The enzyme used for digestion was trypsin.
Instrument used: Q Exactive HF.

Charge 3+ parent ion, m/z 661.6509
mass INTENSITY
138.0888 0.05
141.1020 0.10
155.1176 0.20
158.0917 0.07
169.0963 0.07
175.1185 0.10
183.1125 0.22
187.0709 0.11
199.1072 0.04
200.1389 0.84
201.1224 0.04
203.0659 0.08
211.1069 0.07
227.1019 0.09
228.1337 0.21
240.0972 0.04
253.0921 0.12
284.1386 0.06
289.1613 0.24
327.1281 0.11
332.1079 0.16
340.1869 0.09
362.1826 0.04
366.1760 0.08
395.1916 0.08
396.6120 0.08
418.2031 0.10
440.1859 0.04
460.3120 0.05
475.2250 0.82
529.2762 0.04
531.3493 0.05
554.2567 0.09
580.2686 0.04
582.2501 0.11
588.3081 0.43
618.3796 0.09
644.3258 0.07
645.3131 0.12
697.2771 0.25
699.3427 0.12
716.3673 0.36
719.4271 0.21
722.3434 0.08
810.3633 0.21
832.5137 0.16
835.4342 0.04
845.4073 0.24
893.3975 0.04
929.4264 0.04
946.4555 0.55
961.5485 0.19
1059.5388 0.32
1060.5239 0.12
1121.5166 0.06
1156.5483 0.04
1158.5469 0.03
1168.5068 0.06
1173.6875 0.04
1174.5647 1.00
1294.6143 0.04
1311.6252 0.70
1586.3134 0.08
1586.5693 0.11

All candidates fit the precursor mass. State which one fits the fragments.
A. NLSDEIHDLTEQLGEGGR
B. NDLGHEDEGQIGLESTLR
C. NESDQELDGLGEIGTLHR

Chosen: A (NLSDEIHDLTEQLGEGGR).

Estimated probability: 99%
Interpreted peaks: 158.0917 [y1-NH3], 175.1185 [y1], 183.1125 [int(LS-H2O)], 200.1389 [a2], 201.1224 [int(LS)], 203.0659 [int(SD)], 211.1069 [b2-NH3], 228.1337 [b2], 253.0921 [int(HD)], 289.1613 [y3], 332.1079 [int(SDE)], 366.1760 [int(IHD)], 418.2031 [y4], 475.2250 [y5], 588.3081 [y6], 699.3427 [y7-NH3], 716.3673 [y7], 845.4073 [y8], 929.4264 [y9-NH3], 946.4555 [y9], 1059.5388 [y10], 1121.5166 [b10-NH3], 1156.5483 [y11-H2O], 1174.5647 [y11], 1311.6252 [y12]
Looks chimeric with: ADASAPAPEIVELTSASILK, charge 3, m/z 661.69; its peaks: 187.0709 [b2], 460.3120 [y4], 531.3493 [y5], 618.3796 [y6], 719.4271 [y7], 810.3633 [b9], 832.5137 [y8], 961.5485 [y9]